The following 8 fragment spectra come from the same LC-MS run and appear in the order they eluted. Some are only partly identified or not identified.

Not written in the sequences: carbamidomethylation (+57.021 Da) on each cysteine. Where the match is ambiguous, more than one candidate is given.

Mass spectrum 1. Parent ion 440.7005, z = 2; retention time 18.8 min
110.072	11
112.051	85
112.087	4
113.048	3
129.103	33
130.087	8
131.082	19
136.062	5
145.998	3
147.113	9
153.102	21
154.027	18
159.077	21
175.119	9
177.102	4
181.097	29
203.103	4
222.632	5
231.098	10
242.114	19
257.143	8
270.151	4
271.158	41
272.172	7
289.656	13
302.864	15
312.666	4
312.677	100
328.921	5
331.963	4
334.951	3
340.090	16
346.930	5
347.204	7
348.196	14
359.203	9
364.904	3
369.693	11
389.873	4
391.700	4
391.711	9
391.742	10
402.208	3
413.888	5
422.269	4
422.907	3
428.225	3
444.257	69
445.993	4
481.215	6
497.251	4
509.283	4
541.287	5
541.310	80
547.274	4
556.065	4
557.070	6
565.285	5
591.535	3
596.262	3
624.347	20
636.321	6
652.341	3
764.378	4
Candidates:
- SAT[Phospho]PPATR | 99%
Modified residues: phosphorylation on T3; Molecular formula: C33H58N11O15P; Organism: Homo sapiens
Annotation:
110.072	11	?
112.051	85	?
112.087	4	immonium R-17
113.048	3	?
129.103	33	?
130.087	8	?
131.082	19	a(2)
136.062	5	?
145.998	3	?
147.113	9	?
153.102	21	?
154.027	18	?
159.077	21	b(2)
175.119	9	y(1)
177.102	4	?
181.097	29	?
203.103	4	?
222.632	5	y(4)(2+)
231.098	10	?
242.114	19	b(3)-98
257.143	8	?
270.151	4	?
271.158	41	y(5)(2+)
272.172	7	?
289.656	13	?
302.864	15	?
312.666	4	?
312.677	100	y(6)-98(2+)
328.921	5	?
331.963	4	?
334.951	3	?
340.090	16	b(3)
346.930	5	?
347.204	7	y(3)
348.196	14	y(7)-98(2+)
359.203	9	?
364.904	3	?
369.693	11	?
389.873	4	?
391.700	4	?
391.711	9	prec-98(2+)
391.742	10	?
402.208	3	?
413.888	5	?
422.269	4	?
422.907	3	?
428.225	3	?
444.257	69	y(4)
445.993	4	?
481.215	6	?
497.251	4	?
509.283	4	?
541.287	5	?
541.310	80	y(5)
547.274	4	?
556.065	4	?
557.070	6	?
565.285	5	?
591.535	3	?
596.262	3	?
624.347	20	y(6)-98
636.321	6	?
652.341	3	?
764.378	4	?

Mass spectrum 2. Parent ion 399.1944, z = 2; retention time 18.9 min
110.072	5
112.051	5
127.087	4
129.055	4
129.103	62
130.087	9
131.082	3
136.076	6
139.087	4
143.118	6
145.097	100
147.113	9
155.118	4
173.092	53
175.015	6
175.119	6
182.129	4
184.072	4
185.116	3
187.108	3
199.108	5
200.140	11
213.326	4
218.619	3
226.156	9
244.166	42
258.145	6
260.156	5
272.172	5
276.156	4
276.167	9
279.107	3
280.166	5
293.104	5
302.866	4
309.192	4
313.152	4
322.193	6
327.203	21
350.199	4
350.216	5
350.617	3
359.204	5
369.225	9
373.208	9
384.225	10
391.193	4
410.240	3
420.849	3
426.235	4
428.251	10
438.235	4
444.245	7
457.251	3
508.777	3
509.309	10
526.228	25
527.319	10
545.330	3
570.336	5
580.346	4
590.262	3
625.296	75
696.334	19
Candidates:
- TAVTT[Phospho]PK | 98%
Modified residues: phosphorylation on T5; Molecular formula: C31H57N8O14P; Organism: Homo sapiens
Annotation:
110.072	5	?
112.051	5	?
127.087	4	?
129.055	4	?
129.103	62	y(1)-18
130.087	9	y(1)-17
131.082	3	?
136.076	6	?
139.087	4	?
143.118	6	?
145.097	100	a(2)
147.113	9	y(1)
155.118	4	?
173.092	53	b(2)
175.015	6	?
175.119	6	?
182.129	4	?
184.072	4	?
185.116	3	?
187.108	3	?
199.108	5	?
200.140	11	?
213.326	4	?
218.619	3	?
226.156	9	y(2)-18
244.166	42	y(2)
258.145	6	?
260.156	5	?
272.172	5	?
276.156	4	?
276.167	9	?
279.107	3	?
280.166	5	?
293.104	5	?
302.866	4	?
309.192	4	?
313.152	4	y(5)(2+)
322.193	6	?
327.203	21	y(3)-98
350.199	4	?
350.216	5	?
350.617	3	?
359.204	5	?
369.225	9	?
373.208	9	b(4)
384.225	10	?
391.193	4	?
410.240	3	?
420.849	3	?
426.235	4	?
428.251	10	y(4)-98
438.235	4	?
444.245	7	?
457.251	3	?
508.777	3	?
509.309	10	?
526.228	25	y(4)
527.319	10	y(5)-98
545.330	3	?
570.336	5	?
580.346	4	?
590.262	3	?
625.296	75	y(5)
696.334	19	y(6)

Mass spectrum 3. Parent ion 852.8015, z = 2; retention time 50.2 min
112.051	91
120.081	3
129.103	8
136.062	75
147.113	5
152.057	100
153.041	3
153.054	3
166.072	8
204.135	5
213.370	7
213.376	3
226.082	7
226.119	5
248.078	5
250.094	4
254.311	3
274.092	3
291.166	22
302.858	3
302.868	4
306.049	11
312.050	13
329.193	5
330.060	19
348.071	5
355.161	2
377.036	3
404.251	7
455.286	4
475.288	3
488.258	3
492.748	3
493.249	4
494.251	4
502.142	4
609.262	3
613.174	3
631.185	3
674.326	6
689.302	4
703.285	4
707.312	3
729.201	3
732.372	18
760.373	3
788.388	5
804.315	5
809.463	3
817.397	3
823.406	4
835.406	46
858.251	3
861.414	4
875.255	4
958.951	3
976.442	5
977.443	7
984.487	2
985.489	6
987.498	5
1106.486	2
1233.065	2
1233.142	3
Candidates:
- SDDS[Phospho]DEDEPCAISGK | 55%
- S[Phospho]DDSDEDEPCAISGK | 35%
Organism: Homo sapiens
Annotation for the first candidate:
112.051	91	?
120.081	3	?
129.103	8	y(1)-18
136.062	75	?
147.113	5	y(1)
152.057	100	?
153.041	3	?
153.054	3	?
166.072	8	?
204.135	5	y(2)
213.370	7	?
213.376	3	?
226.082	7	?
226.119	5	?
248.078	5	?
250.094	4	?
254.311	3	?
274.092	3	?
291.166	22	y(3)
302.858	3	?
302.868	4	?
306.049	11	?
312.050	13	?
329.193	5	?
330.060	19	?
348.071	5	?
355.161	2	?
377.036	3	?
404.251	7	y(4)
455.286	4	?
475.288	3	y(5)
488.258	3	?
492.748	3	?
493.249	4	?
494.251	4	?
502.142	4	b(5)-98
609.262	3	?
613.174	3	?
631.185	3	b(6)-98
674.326	6	?
689.302	4	?
703.285	4	?
707.312	3	?
729.201	3	?
732.372	18	y(7)
760.373	3	?
788.388	5	?
804.315	5	?
809.463	3	?
817.397	3	?
823.406	4	?
835.406	46	?
858.251	3	?
861.414	4	y(8)
875.255	4	b(8)-98
958.951	3	?
976.442	5	y(9)
977.443	7	y(9) iso1
984.487	2	?
985.489	6	?
987.498	5	?
1106.486	2	?
1233.065	2	?
1233.142	3	?

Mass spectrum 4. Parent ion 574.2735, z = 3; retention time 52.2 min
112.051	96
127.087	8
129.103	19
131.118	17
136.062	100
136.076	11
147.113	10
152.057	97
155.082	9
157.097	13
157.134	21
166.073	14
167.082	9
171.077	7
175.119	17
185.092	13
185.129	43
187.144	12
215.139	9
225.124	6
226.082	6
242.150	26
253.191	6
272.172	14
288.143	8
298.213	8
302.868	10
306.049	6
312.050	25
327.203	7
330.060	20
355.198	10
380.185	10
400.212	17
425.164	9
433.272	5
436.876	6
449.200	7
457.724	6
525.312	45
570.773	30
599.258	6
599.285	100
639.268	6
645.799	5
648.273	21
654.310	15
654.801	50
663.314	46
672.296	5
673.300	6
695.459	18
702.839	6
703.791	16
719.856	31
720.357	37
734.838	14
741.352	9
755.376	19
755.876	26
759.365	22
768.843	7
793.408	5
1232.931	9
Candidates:
- LAIQGPEDS[Phospho]PSRQSR | 65%
- LAIQGPEDSPSRQS[Phospho]R | 20%
- LAIQGPEDSPS[Phospho]RQSR | 10%
Organism: Homo sapiens
Annotation for the first candidate:
112.051	96	?
127.087	8	?
129.103	19	?
131.118	17	?
136.062	100	?
136.076	11	?
147.113	10	?
152.057	97	?
155.082	9	?
157.097	13	?
157.134	21	a(2)
166.073	14	?
167.082	9	?
171.077	7	?
175.119	17	y(1)
185.092	13	?
185.129	43	b(2)
187.144	12	?
215.139	9	?
225.124	6	?
226.082	6	?
242.150	26	?
253.191	6	?
272.172	14	?
288.143	8	?
298.213	8	b(3)
302.868	10	?
306.049	6	?
312.050	25	?
327.203	7	?
330.060	20	?
355.198	10	?
380.185	10	?
400.212	17	y(7)-98(2+)
425.164	9	?
433.272	5	?
436.876	6	?
449.200	7	y(7)(2+)
457.724	6	y(8)-98(2+)
525.312	45	?
570.773	30	y(10)-98(2+)
599.258	6	?
599.285	100	y(11)-98(2+)
639.268	6	y(11)-18(2+)
645.799	5	?
648.273	21	y(11)(2+)
654.310	15	?
654.801	50	?
663.314	46	y(12)-98(2+)
672.296	5	?
673.300	6	?
695.459	18	?
702.839	6	?
703.791	16	y(12)-17(2+)
719.856	31	y(13)-98(2+)
720.357	37	y(13)-98(2+) iso1
734.838	14	?
741.352	9	?
755.376	19	y(14)-98(2+)
755.876	26	y(14)-98(2+) iso1
759.365	22	?
768.843	7	y(13)(2+)
793.408	5	?
1232.931	9	?

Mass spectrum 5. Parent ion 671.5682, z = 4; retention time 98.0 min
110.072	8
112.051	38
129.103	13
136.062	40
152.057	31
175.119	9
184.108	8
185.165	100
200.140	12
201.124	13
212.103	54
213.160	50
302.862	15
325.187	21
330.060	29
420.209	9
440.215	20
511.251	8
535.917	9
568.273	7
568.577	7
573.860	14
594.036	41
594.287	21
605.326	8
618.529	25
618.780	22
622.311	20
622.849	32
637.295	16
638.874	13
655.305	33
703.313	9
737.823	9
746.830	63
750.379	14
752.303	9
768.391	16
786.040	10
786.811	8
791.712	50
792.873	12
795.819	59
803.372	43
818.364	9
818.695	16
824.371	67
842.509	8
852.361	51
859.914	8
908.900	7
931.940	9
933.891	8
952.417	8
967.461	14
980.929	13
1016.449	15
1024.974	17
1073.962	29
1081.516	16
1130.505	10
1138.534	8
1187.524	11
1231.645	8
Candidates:
- IVPNIDAGSIISDTERS[Phospho]DDGKESGK | 95%
Modified residues: phosphorylation on S17; Molecular formula: C107H180N31O47P; Organism: Homo sapiens
Annotation:
110.072	8	?
112.051	38	?
129.103	13	y(1)-18
136.062	40	?
152.057	31	?
175.119	9	?
184.108	8	int. PN-28
185.165	100	a(2)
200.140	12	?
201.124	13	int. SI
212.103	54	int. PN
213.160	50	b(2)
302.862	15	?
325.187	21	int. PNI
330.060	29	?
420.209	9	y(4)
440.215	20	int. PNID
511.251	8	int. PNIDA
535.917	9	?
568.273	7	int. PNIDAG
568.577	7	y(15)(3+)
573.860	14	?
594.036	41	?
594.287	21	?
605.326	8	y(6)
618.529	25	y(23)(4+)
618.780	22	y(23)(4+) iso1
622.311	20	?
622.849	32	?
637.295	16	?
638.874	13	?
655.305	33	?
703.313	9	?
737.823	9	?
746.830	63	y(14)-98(2+)
750.379	14	?
752.303	9	y(13)(2+)
768.391	16	?
786.040	10	?
786.811	8	y(14)-18(2+)
791.712	50	?
792.873	12	?
795.819	59	y(14)(2+)
803.372	43	y(15)-98(2+)
818.364	9	?
818.695	16	?
824.371	67	y(23)(3+)
842.509	8	?
852.361	51	y(15)(2+)
859.914	8	y(16)-98(2+)
908.900	7	y(16)(2+)
931.940	9	y(18)-98(2+)
933.891	8	?
952.417	8	y(17)(2+)
967.461	14	y(19)-98(2+)
980.929	13	y(18)(2+)
1016.449	15	y(19)(2+)
1024.974	17	y(20)-98(2+)
1073.962	29	y(20)(2+)
1081.516	16	y(21)-98(2+)
1130.505	10	y(21)(2+)
1138.534	8	y(22)-98(2+)
1187.524	11	y(22)(2+)
1231.645	8	?

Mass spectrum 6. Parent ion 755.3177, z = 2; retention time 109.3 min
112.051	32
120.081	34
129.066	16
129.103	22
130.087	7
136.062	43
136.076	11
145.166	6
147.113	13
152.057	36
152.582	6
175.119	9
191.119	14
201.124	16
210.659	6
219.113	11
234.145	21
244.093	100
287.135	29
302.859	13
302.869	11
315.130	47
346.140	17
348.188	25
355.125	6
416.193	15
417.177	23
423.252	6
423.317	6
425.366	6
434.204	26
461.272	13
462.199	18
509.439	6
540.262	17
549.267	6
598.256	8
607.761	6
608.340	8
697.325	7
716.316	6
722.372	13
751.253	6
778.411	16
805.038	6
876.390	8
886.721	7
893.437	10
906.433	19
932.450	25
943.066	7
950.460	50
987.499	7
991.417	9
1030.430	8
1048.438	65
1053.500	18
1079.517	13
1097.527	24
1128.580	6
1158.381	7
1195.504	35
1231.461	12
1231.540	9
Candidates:
- AGDAFGDTS[Phospho]FLNSK | 55%
- AGDAFGDT[Phospho]SFLNSK | 40%
Organism: Homo sapiens
Annotation for the first candidate:
112.051	32	?
120.081	34	immonium F
129.066	16	b(2)
129.103	22	y(1)-18
130.087	7	y(1)-17
136.062	43	?
136.076	11	?
145.166	6	?
147.113	13	y(1)
152.057	36	?
152.582	6	?
175.119	9	?
191.119	14	int. AF-28
201.124	16	?
210.659	6	?
219.113	11	int. AF
234.145	21	y(2)
244.093	100	b(3)
287.135	29	a(4)
302.859	13	?
302.869	11	?
315.130	47	b(4)
346.140	17	?
348.188	25	y(3)
355.125	6	?
416.193	15	?
417.177	23	?
423.252	6	?
423.317	6	?
425.366	6	?
434.204	26	a(5)
461.272	13	y(4)
462.199	18	b(5)
509.439	6	?
540.262	17	?
549.267	6	y(10)-98(2+)
598.256	8	y(10)(2+)
607.761	6	?
608.340	8	y(5)
697.325	7	?
716.316	6	?
722.372	13	?
751.253	6	?
778.411	16	y(7)-98
805.038	6	?
876.390	8	y(7)
886.721	7	?
893.437	10	y(8)-98
906.433	19	?
932.450	25	?
943.066	7	?
950.460	50	y(9)-98
987.499	7	?
991.417	9	y(8)
1030.430	8	y(9)-18
1048.438	65	y(9)
1053.500	18	?
1079.517	13	?
1097.527	24	y(10)-98
1128.580	6	?
1158.381	7	?
1195.504	35	y(10)
1231.461	12	?
1231.540	9	?

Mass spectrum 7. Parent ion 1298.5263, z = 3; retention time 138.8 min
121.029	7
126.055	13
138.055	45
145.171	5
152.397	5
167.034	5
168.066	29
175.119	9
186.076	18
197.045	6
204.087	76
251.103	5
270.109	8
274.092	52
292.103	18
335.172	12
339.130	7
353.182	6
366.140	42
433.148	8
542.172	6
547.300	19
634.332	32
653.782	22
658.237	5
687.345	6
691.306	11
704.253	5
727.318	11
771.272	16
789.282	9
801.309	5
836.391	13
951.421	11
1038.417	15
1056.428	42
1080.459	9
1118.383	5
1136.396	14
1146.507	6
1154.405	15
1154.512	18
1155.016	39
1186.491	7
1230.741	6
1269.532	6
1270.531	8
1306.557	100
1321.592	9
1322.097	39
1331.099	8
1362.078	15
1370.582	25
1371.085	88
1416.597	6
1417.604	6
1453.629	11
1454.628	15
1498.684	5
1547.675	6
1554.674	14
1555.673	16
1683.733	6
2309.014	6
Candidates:
- DYSPGDS[Phospho]PPGTPPAS[Phospho]PPSSAWQTFPEEDSDSPQFR | 60%
- DYS[Phospho]PGDSPPGTPPAS[Phospho]PPSSAWQTFPEEDSDSPQFR | 25%
Organism: Homo sapiens
Annotation for the first candidate:
121.029	7	?
126.055	13	?
138.055	45	?
145.171	5	?
152.397	5	?
167.034	5	?
168.066	29	?
175.119	9	y(1)
186.076	18	?
197.045	6	?
204.087	76	?
251.103	5	a(2)
270.109	8	int. PGD
274.092	52	?
292.103	18	?
335.172	12	?
339.130	7	?
353.182	6	int. PPGT
366.140	42	?
433.148	8	int. PPAS[Phospho]
542.172	6	?
547.300	19	y(4)
634.332	32	y(5)
653.782	22	y(11)(2+)
658.237	5	?
687.345	6	?
691.306	11	?
704.253	5	b(7)-98
727.318	11	y(12)(2+)
771.272	16	?
789.282	9	?
801.309	5	b(8)-98
836.391	13	y(7)
951.421	11	y(8)
1038.417	15	?
1056.428	42	b(11)-98
1080.459	9	y(9)
1118.383	5	?
1136.396	14	b(11)-18
1146.507	6	?
1154.405	15	b(11)
1154.512	18	y(20)(2+)
1155.016	39	y(20)(2+) iso1
1186.491	7	?
1230.741	6	?
1269.532	6	?
1270.531	8	?
1306.557	100	y(11)
1321.592	9	?
1322.097	39	?
1331.099	8	?
1362.078	15	y(24)-17(2+)
1370.582	25	y(24)(2+)
1371.085	88	?
1416.597	6	?
1417.604	6	?
1453.629	11	y(12)
1454.628	15	y(12) iso1
1498.684	5	?
1547.675	6	?
1554.674	14	y(13)
1555.673	16	y(13) iso1
1683.733	6	?
2309.014	6	?

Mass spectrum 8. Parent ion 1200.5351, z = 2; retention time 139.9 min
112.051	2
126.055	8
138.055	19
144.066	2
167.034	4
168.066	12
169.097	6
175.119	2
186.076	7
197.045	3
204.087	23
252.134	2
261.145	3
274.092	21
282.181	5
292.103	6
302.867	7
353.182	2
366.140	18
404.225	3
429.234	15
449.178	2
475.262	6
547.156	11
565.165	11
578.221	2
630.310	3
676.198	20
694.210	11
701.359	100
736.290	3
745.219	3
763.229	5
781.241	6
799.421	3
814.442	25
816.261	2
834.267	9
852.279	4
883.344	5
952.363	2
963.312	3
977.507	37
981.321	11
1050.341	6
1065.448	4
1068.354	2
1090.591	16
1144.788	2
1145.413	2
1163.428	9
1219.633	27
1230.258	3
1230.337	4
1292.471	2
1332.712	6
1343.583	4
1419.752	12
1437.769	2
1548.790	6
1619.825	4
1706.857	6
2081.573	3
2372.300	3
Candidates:
- [Gln->pyro-Glu]-QNS[Phospho]ATESAESIEIYIPEAQTR | 95%
Modified residues: cyclisation to pyroglutamate on the N-terminus and phosphorylation on S3; Molecular formula: C98H155N26O42P; Organism: Homo sapiens
Annotation:
112.051	2	?
126.055	8	?
138.055	19	?
144.066	2	?
167.034	4	?
168.066	12	?
169.097	6	?
175.119	2	y(1)
186.076	7	?
197.045	3	?
204.087	23	?
252.134	2	?
261.145	3	?
274.092	21	?
282.181	5	?
292.103	6	?
302.867	7	?
353.182	2	?
366.140	18	b(4)-98
404.225	3	y(3)
429.234	15	?
449.178	2	?
475.262	6	y(4)
547.156	11	b(5)-18
565.165	11	b(5)
578.221	2	?
630.310	3	?
676.198	20	b(6)-18
694.210	11	b(6)
701.359	100	y(6)
736.290	3	?
745.219	3	?
763.229	5	b(7)-18
781.241	6	b(7)
799.421	3	?
814.442	25	y(7)
816.261	2	?
834.267	9	b(8)-18
852.279	4	b(8)
883.344	5	b(9)-98
952.363	2	?
963.312	3	b(9)-18
977.507	37	y(8)
981.321	11	b(9)
1050.341	6	b(10)-18
1065.448	4	?
1068.354	2	b(10)
1090.591	16	y(9)
1144.788	2	?
1145.413	2	?
1163.428	9	b(11)-18
1219.633	27	y(10)
1230.258	3	?
1230.337	4	?
1292.471	2	b(12)-18
1332.712	6	y(11)
1343.583	4	?
1419.752	12	y(12)
1437.769	2	?
1548.790	6	y(13)
1619.825	4	y(14)
1706.857	6	y(15)
2081.573	3	?
2372.300	3	?

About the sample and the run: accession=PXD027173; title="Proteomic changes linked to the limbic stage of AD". The sample comes from Homo sapiens. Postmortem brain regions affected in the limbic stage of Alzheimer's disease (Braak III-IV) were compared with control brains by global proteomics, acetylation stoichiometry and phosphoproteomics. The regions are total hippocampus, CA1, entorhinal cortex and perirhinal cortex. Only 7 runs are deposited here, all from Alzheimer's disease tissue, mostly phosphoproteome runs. Recorded for this sample: material: brain tissue, entorhinal cortex; clinical group: Alzheimer's disease (Braak stage III-IV); extract: Fe(III)-IMAC phosphopeptide enrichment. enzyme=trypsin. Acquired on Q Exactive HF with HCD.